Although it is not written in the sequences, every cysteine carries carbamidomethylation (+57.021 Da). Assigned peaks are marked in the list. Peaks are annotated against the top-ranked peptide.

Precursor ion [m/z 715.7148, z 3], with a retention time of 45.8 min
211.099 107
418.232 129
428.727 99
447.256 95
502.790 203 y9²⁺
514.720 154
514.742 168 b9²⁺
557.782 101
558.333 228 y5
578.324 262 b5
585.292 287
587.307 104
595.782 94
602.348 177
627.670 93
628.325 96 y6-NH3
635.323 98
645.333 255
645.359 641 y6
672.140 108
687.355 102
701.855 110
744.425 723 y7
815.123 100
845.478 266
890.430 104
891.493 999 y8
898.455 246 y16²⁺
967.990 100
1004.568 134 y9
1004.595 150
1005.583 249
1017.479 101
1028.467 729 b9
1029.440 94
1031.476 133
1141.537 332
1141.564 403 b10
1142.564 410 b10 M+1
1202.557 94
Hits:
1) IVHDIYDGDIIFVSPEGKK (0.90)
Monoisotopic mass: 2144.1154 Da
Mass error: +3.4 ppm
Explained intensity: 58%
Bond coverage: 8 of 18
Source protein: F420-non-reducing hydrogenase vhc subunit A (NEF87_001639, A0ABY6HPB6)
Taxon: Candidatus Lokiarchaeum
Measured neutral mass: 2144.123 Da
Order taken from the database: I1-H3, D4-I5, Y6-D9, P15-K19

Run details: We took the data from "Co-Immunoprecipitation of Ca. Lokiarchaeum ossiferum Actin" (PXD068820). Organism of origin: Candidatus Lokiarchaeum ossiferum. Sample details: material: formaldehyde-crosslinked cell lysate; treatment: anti-Lokiactin antibody pull-down; extract: immunoprecipitation, on-bead digest. The proteins had been digested by trypsin. Run on timsTOF HT.